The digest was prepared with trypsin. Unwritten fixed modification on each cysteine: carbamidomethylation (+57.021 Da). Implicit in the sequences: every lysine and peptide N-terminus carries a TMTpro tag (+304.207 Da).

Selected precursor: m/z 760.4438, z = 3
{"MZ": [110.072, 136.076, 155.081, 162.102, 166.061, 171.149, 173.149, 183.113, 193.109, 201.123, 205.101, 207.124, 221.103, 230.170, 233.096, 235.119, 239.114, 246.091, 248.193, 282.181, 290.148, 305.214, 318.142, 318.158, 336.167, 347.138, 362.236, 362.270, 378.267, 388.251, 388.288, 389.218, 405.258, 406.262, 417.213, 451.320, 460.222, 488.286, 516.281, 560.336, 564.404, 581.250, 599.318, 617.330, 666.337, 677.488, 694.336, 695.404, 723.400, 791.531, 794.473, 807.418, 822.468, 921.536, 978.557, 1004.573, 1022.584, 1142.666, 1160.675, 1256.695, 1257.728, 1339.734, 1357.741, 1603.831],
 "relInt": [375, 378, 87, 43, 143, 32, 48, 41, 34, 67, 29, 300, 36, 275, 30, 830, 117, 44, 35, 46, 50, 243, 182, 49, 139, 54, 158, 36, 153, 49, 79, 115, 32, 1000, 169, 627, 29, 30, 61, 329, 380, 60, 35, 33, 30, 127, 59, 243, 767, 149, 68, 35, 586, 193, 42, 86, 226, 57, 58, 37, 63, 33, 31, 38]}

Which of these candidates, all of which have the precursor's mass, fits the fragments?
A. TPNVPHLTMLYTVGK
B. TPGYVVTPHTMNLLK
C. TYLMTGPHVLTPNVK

The answer is TPGYVVTPHTMNLLK, option B. Matched b and y ions per candidate: 2 for A, 14 for B and 2 for C.

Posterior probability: 99%
Peak annotations: imm. H 110.072, imm. Y 136.076, internal-PG 155.081, internal-VT-H2O 183.113, internal-VT 201.123, internal-TM-CO 205.101, internal-PH-CO 207.124, internal-HT-H2O 221.103, internal-TM 233.096, internal-PH 235.119, internal-HT 239.114, internal-MN 246.091, cleaved tag 305.214, internal-PGY 318.142, internal-TPH-H2O 318.158, internal-TPH 336.167, internal-TMN 347.138, a1 378.267, b1 406.262, internal-PGYV 417.213, y1 451.320, internal-TMNL 460.222, internal-PGYVV 516.281, b3 560.336, y2 564.404, internal-PHTMN 581.250, internal-PGYVVT 617.330, y3 677.488, internal-PHTMNL 694.336, a4 695.404, b4 723.400, y4 791.531, a5 794.473, b5 822.468, b6 921.536, b7-H2O 1004.573, b7 1022.584, y7-H2O 1142.666, y7 1160.675, b9 1256.695, y8 1257.728, b10-H2O 1339.734, b10 1357.741